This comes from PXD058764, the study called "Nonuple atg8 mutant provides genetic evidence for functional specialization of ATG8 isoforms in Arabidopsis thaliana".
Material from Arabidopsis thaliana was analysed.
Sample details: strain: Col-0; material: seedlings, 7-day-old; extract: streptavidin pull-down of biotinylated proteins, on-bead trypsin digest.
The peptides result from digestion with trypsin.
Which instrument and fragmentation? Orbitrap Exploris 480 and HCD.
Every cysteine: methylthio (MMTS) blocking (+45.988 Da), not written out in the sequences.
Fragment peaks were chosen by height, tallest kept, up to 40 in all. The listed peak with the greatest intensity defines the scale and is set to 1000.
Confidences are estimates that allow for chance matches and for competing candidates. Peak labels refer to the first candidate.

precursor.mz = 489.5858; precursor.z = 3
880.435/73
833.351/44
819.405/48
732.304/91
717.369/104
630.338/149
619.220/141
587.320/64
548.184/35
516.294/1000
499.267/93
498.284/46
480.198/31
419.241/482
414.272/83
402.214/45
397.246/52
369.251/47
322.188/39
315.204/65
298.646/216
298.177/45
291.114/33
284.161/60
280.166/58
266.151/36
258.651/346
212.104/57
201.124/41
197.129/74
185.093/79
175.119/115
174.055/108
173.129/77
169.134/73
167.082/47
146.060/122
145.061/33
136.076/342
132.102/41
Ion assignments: 175.119 -> y1 +R; 322.188 -> y2 +F; 419.241 -> y3 +P; 516.294 -> y4 +P; 258.651 -> y4^2; 630.338 -> y5 +N; 717.369 -> y6 +S; 880.435 -> y7 +Y; 197.129 -> b2 +VP; 284.161 -> b3 +S; 397.246 -> b4 +I; 587.320 -> b5 +W[+3.9949]; 402.214 -> y3-NH3; 498.284 -> y4-H2O; 499.267 -> y4-NH3; 266.151 -> b3-H2O; 819.405 -> b7-H2O; 169.134 -> a2; 369.251 -> a4; 167.082 -> int(PS-H2O); 173.129 -> int(SI-CO); 185.093 -> int(PS); 201.124 -> int(SI); 212.104 -> int(NP); 280.166 -> int(PSI-H2O); 298.177 -> int(PSI); 136.076 -> immonium Y
Peptide call: VPSIW[+3.9949]YSNPPFR 0.90
Modifications: oxidation to kynurenine on W5
Monoisotopic mass: 1465.7354 Da
Intensity explained: 78%